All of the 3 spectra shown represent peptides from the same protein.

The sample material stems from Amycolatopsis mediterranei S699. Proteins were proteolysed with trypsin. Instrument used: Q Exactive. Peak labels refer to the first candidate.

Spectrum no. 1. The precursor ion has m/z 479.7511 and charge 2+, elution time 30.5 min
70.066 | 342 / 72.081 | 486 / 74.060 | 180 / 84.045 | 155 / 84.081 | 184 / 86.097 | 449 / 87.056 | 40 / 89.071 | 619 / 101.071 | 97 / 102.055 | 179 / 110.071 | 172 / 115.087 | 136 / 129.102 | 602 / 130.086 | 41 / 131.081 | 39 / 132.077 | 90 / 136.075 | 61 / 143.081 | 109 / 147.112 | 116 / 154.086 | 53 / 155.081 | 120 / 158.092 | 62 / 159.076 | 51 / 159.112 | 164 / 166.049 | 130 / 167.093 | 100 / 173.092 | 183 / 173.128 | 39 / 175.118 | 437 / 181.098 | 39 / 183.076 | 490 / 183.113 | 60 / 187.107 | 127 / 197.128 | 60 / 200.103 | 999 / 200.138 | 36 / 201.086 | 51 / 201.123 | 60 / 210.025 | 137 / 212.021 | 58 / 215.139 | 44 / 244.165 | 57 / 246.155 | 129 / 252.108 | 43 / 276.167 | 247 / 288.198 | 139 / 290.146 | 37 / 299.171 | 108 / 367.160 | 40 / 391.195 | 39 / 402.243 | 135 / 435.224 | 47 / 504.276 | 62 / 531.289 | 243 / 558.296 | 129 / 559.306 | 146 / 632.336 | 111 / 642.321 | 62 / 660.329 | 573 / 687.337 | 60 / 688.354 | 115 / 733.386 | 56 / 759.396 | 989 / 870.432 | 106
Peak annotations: 175.118 y(1); 288.198 y(2); 402.243 y(3); 531.289 y(4); 660.329 y(5); 759.396 y(6); 200.103 b(2); 299.171 b(3); 158.092 y(1)-NH3; 642.321 y(5)-H2O; 870.432 y(7)-NH3; 435.224 y(7)-H2O++; 183.076 b(2)-NH3; 72.081 immonium V; 84.045 immonium E-H2O; 86.097 immonium L/I; 87.056 immonium N; 101.071 immonium Q; 102.055 immonium E
Putative peptide: AQVEENLR (0.99)

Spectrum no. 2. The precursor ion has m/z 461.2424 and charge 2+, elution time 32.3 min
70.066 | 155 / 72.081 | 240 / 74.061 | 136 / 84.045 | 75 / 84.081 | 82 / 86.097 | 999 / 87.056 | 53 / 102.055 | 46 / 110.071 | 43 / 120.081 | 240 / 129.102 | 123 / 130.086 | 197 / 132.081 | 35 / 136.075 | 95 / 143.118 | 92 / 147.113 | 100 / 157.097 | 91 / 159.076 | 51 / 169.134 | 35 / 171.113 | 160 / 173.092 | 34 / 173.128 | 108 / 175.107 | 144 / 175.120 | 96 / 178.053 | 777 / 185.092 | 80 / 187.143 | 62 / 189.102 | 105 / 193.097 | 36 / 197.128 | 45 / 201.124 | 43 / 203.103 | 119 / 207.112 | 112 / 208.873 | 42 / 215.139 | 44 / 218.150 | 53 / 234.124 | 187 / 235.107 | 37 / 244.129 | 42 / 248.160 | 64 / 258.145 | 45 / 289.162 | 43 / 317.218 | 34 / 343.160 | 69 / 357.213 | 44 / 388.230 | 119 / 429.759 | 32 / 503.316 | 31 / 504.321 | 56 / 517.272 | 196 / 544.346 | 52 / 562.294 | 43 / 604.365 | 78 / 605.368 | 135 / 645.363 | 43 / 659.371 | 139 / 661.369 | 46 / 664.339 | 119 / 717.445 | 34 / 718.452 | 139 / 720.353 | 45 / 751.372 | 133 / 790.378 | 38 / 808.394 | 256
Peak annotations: 175.120 y(1); 289.162 y(2); 388.230 y(3); 517.272 y(4); 664.339 y(5); 751.372 y(6); 808.394 y(7); 171.113 b(2); 258.145 b(3); 790.378 y(7)-H2O; 143.118 a(2); 343.160 int(EVN); 72.081 immonium V; 84.045 immonium E-H2O; 86.097 immonium L/I; 87.056 immonium N; 102.055 immonium E; 120.081 immonium F
Putative peptide: LGSFEVNR (0.99)

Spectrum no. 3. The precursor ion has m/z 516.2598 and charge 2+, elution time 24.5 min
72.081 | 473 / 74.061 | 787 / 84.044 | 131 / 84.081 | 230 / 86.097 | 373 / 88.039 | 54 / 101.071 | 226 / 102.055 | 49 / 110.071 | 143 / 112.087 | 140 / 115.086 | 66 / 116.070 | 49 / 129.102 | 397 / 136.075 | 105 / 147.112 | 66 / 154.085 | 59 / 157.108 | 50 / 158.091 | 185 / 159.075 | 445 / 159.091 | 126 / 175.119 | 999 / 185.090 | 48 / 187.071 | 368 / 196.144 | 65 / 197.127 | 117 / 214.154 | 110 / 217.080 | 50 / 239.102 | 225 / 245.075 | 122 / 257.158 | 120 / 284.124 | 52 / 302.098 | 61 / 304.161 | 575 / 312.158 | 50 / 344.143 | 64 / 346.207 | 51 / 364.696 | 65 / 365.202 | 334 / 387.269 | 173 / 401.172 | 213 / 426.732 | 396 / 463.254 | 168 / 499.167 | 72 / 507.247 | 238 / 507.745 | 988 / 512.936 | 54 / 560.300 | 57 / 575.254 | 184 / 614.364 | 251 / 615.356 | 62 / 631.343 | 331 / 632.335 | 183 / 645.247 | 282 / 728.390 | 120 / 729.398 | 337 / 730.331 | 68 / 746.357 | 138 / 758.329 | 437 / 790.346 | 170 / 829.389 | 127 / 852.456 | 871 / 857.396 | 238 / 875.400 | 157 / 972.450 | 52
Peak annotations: 175.119 y(1); 387.269 y(3); 631.343 y(5); 746.357 y(6); 875.400 y(7); 401.172 b(3); 645.247 b(5); 758.329 b(6); 857.396 b(7); 157.108 y(1)-H2O; 158.091 y(1)-NH3; 257.158 y(2)-NH3; 730.331 a(6); 507.247 p-H2O++; 507.745 p-NH3++; 72.081 immonium V; 84.044 immonium E-H2O; 86.097 immonium L/I; 88.039 immonium D; 102.055 immonium E; 112.087 immonium R-NH3
Putative peptide: REDDELVR (0.99)
Probable co-eluting peptide: DADPADVQAK, 2+, precursor 515.25. Ions: 147.112 y(1); 187.071 b(2); 302.098 b(3); 346.207 y(3); 560.300 y(5); 728.390 y(7)

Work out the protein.
Oxidoreductase (RAM_02355, A0A9R0NQV8).

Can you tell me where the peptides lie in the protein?
LGSFEVNR (16-23), AQVEENLR (113-120), REDDELVR (196-203).

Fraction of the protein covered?
24 of 289 residues covered (8%).